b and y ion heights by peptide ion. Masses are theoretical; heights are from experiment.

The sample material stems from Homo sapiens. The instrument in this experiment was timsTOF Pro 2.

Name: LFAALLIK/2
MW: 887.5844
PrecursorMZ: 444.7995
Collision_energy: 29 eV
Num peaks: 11
260.20 32 y2
261.16 36 b2
332.20 21 b3
373.28 34 y3
403.23 20 b4
486.36 13 y4
516.32 26 b5
557.40 24 y5
628.44 100 y6
629.40 15 b6
775.51 95 y7

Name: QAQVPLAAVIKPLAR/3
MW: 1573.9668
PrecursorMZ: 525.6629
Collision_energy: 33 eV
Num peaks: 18
228.65 50 y4^2+
328.16 40 b3
359.24 29 y3
427.23 23 b4
434.29 33 y8^2+
456.29 92 y4
469.81 50 y9^2+
524.28 12 b5
574.88 100 y11^2+
584.39 79 y5
624.41 57 y12^2+
697.47 85 y6
779.44 36 b8
796.54 42 y7
867.58 55 y8
938.61 63 y9
1051.70 17 y10
1148.75 35 y11

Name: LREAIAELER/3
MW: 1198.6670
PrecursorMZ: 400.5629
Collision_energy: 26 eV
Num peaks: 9
399.24 62 b3
417.25 57 y3
470.27 100 b4
546.29 88 y4
583.36 90 b5
617.33 95 y5
654.39 66 b6
730.41 47 y6
783.44 62 b7

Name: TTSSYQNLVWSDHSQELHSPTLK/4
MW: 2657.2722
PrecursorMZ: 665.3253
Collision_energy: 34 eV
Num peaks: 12
545.33 29 y5
638.84 28 y11^2+
696.35 5 y12^2+
739.87 47 y13^2+
782.33 29 b7
795.47 34 y7
832.90 100 y14^2+
882.44 31 y15^2+
895.42 42 b8
938.98 40 y16^2+
996.00 57 y17^2+
1060.03 31 y18^2+